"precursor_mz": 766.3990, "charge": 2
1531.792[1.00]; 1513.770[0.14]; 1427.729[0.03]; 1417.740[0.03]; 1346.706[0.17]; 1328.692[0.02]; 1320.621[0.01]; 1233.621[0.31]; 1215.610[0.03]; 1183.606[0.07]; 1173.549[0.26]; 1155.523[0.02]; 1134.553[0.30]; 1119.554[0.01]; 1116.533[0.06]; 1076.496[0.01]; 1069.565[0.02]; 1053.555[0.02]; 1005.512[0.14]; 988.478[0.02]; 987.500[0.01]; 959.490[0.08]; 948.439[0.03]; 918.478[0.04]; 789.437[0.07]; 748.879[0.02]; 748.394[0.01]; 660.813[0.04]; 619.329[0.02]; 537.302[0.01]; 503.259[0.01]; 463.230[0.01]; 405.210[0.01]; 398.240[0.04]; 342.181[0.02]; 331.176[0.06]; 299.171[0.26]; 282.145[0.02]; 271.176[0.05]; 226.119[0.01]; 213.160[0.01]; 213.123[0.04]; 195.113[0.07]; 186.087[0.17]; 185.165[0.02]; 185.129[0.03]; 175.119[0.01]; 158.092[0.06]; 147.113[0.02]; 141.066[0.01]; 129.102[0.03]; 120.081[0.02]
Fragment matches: 129.10 y1-H2O, 147.11 y1, 158.09 a2, 185.13 internal AL, 185.17 internal LV-CO, 186.09 b2, 213.16 internal LV, 271.18 a3, 282.15 b3-NH3, 299.17 b3, 331.18 y2-H2O, 398.24 b4, 463.23 y3, 503.26 y8++, 619.33 y4, 789.44 y6, 918.48 y7, 987.50 y8-H2O, 988.48 y8-NH3, 1005.51 y8, 1069.57 b10, 1116.53 y9-H2O, 1134.55 y9, 1183.61 b11, 1215.61 y10-H2O, 1233.62 y10, 1328.69 y11-H2O, 1346.71 y11, 1417.74 y12, 1531.79 p
Possible identities:
* NALVESEGLRNW(ox)K | 0.90
Elemental formula: C66H106N20O22
Share of listed intensity explained: 78%
Cleavages seen: 11 of 12
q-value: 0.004
Measured neutral mass: 1530.783 Da
Residues the ladder does not order: G8-L9

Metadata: Sample origin: Nicotiana benthamiana. Recorded for this sample: material: leaf nuclear fractions and isolated Cajal bodies; extract: fluorescence-activated sorted nuclei and particles, crosslink reversed; method: label-free, Orbitrap Exploris 480, top20 HCD; pooled peak list. The digestion used trypsin. The peak lists were processed by MaxQuant, which moves fragments of known charge to their 1+ m/z.